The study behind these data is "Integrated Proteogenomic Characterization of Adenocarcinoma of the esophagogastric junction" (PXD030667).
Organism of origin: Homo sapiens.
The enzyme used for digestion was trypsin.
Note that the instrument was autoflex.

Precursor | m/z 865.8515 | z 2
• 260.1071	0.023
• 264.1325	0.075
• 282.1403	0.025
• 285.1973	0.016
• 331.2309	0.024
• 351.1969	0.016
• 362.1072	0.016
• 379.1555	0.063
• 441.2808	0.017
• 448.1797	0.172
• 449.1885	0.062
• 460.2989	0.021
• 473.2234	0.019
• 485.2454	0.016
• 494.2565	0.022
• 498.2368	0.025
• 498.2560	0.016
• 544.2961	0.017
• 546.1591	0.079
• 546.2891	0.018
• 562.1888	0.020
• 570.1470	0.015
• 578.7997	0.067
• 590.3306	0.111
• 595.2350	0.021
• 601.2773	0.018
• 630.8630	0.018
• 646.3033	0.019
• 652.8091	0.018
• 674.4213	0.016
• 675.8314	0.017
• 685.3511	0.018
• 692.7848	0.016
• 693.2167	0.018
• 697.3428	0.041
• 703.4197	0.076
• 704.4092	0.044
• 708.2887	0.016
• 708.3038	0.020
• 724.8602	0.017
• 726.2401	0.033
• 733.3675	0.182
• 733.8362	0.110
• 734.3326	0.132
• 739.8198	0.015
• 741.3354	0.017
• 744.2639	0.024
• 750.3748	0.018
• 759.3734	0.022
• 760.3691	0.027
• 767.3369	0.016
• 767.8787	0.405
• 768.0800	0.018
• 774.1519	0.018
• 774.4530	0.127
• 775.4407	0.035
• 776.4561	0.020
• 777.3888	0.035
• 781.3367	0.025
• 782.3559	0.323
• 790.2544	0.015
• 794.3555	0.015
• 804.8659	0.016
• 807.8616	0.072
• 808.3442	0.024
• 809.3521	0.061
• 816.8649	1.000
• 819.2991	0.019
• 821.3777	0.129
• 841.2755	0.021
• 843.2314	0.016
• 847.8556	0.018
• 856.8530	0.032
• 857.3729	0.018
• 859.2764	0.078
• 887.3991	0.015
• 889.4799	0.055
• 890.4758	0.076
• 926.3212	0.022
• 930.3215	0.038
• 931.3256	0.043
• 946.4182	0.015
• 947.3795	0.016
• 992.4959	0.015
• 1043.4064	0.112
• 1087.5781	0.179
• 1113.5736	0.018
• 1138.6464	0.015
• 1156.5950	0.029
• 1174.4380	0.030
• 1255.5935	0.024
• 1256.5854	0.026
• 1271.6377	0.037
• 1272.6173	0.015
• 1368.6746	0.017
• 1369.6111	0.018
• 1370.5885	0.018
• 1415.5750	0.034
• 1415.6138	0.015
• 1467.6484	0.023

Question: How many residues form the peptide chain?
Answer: 15 residues.

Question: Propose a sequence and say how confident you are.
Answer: S[+79.9663]PPDS[+79.9663]PTDALMQLAK
Est. probability: 99%

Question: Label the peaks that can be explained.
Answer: 816.86 (p-H3PO4++); 782.36 (y14++); 733.37 (y14-H3PO4++); 1087.58 (y10); 734.33 (y13++ M+1); 774.45 (y7); 1043.41 (b10-H3PO4); 590.33 (y5); 733.84 (y13++); 546.16 (b5-H3PO4); 859.28 (b8-H3PO4); 703.42 (y6); 264.13 (b3-H3PO4); 578.80 (y11-H3PO4++); 379.16 (b4-H3PO4); 889.48 (y8); 931.33 (b9-H3PO4 M+1); 930.32 (b9-H3PO4); 1271.64 (y12-H3PO4); 1415.58 (b13-H3PO4); 856.85 (p-H2O++); 1174.44 (b11-H3PO4); 1156.60 (y11-H3PO4); 331.23 (y3); 744.26 (b7-H3PO4); 260.11 (int. MQ); 1369.61 (y12); 693.22 (int. PDS[+79.9663]PTD); 544.30 (y10++); 1368.67 (y13-H3PO4); 441.28 (y4-H2O); 362.11 (b3); 498.26 (int. PTDAL)

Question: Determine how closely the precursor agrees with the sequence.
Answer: By calculation the m/z is 865.8590, which means an error of -8.7 ppm.

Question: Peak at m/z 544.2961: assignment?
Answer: The annotation at m/z 544.2961 is y10++, which stands for the last 10 residues (PTDALMQLAK), charge 2+.

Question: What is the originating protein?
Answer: Isoform 2 of Talin-1 (TLN1, Q9Y490-2), residues 676 to 690.

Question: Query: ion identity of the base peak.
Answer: The ion at m/z 816.8649 is p-H3PO4++, corresponding to the whole peptide after loss of phosphoric acid.